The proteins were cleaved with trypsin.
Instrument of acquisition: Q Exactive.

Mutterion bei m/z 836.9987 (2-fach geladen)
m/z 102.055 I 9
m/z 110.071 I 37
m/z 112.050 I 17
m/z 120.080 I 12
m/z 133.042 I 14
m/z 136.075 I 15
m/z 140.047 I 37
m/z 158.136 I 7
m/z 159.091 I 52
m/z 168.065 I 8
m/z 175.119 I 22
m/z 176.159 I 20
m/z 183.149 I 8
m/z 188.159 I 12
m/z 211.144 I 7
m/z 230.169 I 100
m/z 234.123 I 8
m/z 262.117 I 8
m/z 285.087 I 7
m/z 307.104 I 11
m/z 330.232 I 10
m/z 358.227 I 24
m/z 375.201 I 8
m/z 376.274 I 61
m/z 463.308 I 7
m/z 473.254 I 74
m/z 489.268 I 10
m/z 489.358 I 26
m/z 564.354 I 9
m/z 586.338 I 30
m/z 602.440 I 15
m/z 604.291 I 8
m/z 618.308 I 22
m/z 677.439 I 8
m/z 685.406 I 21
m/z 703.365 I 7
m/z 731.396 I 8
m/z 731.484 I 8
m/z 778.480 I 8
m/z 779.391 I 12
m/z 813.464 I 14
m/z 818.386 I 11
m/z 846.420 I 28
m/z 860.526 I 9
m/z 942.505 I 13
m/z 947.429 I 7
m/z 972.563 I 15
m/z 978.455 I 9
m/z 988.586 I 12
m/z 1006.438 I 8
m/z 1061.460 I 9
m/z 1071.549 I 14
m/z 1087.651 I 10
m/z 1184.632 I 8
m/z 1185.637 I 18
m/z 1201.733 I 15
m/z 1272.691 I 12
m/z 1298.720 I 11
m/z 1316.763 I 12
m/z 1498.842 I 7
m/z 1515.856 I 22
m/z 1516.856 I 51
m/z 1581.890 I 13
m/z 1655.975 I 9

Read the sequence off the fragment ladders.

Precursor (2+) at m/z 836.9987: neutral mass 1671.983 Da.

The y ions, taken from the C-terminus, build up from water plus a proton (19.018):
y1 376.274: +357.256 = K(+229.16)
y2 489.358: +113.084 = L/I
y3 602.440: +113.082 = L/I
y4 731.484: +129.044 = E
y5 860.526: +129.042 = E
y6 988.586: +128.060 = Q
y7 1087.651: +99.065 = V
Step from the final y ion to the whole peptide (MH+): 585.34 = a gap, not read here

b ladder as read from the N-terminus, with a proton (1.007) as the base:
b1 358.227: +357.220 = Q with the terminal +229.16
b2 473.254: +115.027 = D
b3 586.338: +113.084 = L/I
b4 685.406: +99.068 = V
b5 813.464: +128.058 = Q
b6 942.505: +129.041 = E
b7 1071.549: +129.044 = E
b8 1184.632: +113.083 = L/I
End of the b ladder to MH+ - H2O: 470.35 = perhaps K(+229.16) + L/I (order unknown)

We match the spectrum to (+229.16)-QDIVQEELLK(+229.16), calculated mass 1671.981 Da. These steps cannot tell L from I.

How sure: 99%
Peak identities: y1 = 376.27; y2 = 489.36; y3 = 602.44; y4 = 731.48; y5 = 860.53; y6 = 988.59; y7 = 1087.65; b1 = 358.23; b2 = 473.25; b3 = 586.34; b4 = 685.41; b5 = 813.46; b6 = 942.51; b7 = 1071.55; b8 = 1184.63; a1 = 330.23; E immonium = 102.06; intact tag = 230.17